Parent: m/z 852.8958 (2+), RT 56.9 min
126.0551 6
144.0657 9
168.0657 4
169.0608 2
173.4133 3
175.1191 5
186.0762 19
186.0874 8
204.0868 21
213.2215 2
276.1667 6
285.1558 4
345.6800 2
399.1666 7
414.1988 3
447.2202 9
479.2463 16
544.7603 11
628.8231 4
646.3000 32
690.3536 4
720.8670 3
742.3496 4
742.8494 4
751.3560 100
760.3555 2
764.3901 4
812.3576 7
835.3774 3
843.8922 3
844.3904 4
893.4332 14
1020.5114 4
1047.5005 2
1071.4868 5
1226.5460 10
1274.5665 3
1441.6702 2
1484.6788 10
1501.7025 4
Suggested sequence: GQVEPWDERET[+203.0794]R
Probability: 90%
Formula: C71H109N21O28
Monoisotopic mass: 1703.7751 Da
Error: +1.1 ppm
Matched intensity: 62%
Backbone bonds with an ion: 7 of 11
From protein: Nidogen-2 (NID2, Q14112)
Measured neutral mass: 1703.777 Da
Order taken from the database: G1-Q2, P5-D7, R9-E10
Annotated peaks: 175.1191 y1; 479.2463 y2; 764.3901 y4; 893.4332 y5; 646.3000 y8^2; 760.3555 y10^2; 186.0874 b2; 285.1558 b3; 414.1988 b4; 812.3576 b7; 1226.5460 b10; 1274.5665 y8-NH3; 1501.7025 y10-H2O; 751.3560 y10-H2O^2; 169.0608 b2-NH3; 843.8922 parent-H2O^2; 844.3904 parent-NH3^2; 399.1666 internal PWD

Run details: The sample derives from Homo sapiens. Cleaved with trypsin. Instrument and fragmentation method: Orbitrap Fusion, HCD.